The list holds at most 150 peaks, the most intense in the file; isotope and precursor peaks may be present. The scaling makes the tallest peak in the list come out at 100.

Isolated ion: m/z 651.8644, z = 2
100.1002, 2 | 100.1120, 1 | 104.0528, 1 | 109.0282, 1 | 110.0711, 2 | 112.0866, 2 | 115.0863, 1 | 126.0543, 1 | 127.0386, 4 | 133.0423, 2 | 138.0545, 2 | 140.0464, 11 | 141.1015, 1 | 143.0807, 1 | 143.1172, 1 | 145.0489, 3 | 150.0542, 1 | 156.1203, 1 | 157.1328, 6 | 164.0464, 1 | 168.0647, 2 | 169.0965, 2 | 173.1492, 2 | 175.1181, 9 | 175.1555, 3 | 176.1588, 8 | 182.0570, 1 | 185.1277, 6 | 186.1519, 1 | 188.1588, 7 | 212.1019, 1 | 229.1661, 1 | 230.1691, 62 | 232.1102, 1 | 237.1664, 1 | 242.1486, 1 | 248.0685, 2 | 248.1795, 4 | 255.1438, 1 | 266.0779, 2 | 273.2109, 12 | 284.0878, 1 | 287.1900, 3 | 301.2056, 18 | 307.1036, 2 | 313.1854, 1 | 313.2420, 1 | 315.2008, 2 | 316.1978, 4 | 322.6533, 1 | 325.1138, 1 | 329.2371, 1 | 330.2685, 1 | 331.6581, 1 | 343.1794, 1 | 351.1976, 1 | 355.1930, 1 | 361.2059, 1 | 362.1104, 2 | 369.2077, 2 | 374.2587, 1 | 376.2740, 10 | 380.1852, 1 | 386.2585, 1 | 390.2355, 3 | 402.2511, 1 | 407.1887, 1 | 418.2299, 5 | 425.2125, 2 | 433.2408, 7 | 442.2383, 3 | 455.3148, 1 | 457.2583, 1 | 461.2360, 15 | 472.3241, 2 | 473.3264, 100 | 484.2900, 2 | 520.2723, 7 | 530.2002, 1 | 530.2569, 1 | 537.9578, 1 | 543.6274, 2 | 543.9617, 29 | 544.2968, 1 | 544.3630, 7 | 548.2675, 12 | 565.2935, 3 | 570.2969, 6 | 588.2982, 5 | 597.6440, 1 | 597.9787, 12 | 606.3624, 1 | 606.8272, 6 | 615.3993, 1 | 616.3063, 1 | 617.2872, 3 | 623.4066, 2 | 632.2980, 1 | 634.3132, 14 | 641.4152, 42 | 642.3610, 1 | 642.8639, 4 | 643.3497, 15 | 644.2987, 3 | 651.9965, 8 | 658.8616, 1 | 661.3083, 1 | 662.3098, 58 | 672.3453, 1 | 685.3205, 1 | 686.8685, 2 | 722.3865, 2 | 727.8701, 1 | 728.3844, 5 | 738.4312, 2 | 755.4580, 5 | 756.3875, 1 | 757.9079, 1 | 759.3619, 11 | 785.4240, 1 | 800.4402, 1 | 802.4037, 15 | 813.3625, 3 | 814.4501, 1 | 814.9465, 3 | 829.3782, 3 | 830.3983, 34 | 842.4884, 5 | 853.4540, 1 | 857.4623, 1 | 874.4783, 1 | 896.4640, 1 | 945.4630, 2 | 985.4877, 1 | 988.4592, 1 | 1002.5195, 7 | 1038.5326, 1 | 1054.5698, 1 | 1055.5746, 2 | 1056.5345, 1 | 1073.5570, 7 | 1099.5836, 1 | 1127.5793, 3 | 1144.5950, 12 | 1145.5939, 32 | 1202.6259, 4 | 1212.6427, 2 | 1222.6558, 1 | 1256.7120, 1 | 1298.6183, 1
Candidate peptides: {"(+229.16)-AC(+57.02)SNPAPK(+229.16)": 0.99}
Modifications: a TMT 6/10/11-plex tag on the N-terminus, carbamidomethylation on C2 and a TMT 6/10/11-plex tag on K8
Taxon: Nematostella vectensis
Residues the ladder does not order: none
Peak annotations:
* 133.0423 = immonium C(cam)
* 141.1015 = int(PA-CO)
* 169.0965 = int(PA)
* 212.1019 = int(NP)
* 230.1691 = tag ion
* 248.0685 = int(C(+57.02)S)
* 273.2109 = a1
* 301.2056 = b1
* 362.1104 = int(C(+57.02)SN)
* 376.2740 = y1
* 433.2408 = a2
* 455.3148 = y2-H2O
* 461.2360 = b2
* 473.3264 = y2
* 520.2723 = a3
* 530.2569 = b3-H2O
* 544.3630 = y3
* 548.2675 = b3
* 623.4066 = y4-H2O
* 634.3132 = a4
* 641.4152 = y4
* 642.8639 = prec-H2O²⁺
* 643.3497 = prec-NH3²⁺
* 644.2987 = b4-H2O
* 662.3098 = b4
* 738.4312 = y5-NH3
* 755.4580 = y5
* 759.3619 = b5
* 802.4037 = a6
* 830.3983 = b6
* 842.4884 = y6
* 985.4877 = y7-NH3
* 1002.5195 = y7

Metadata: Sample: Nematostella vectensis. Digest: trypsin. Instrument for these spectra: Q Exactive.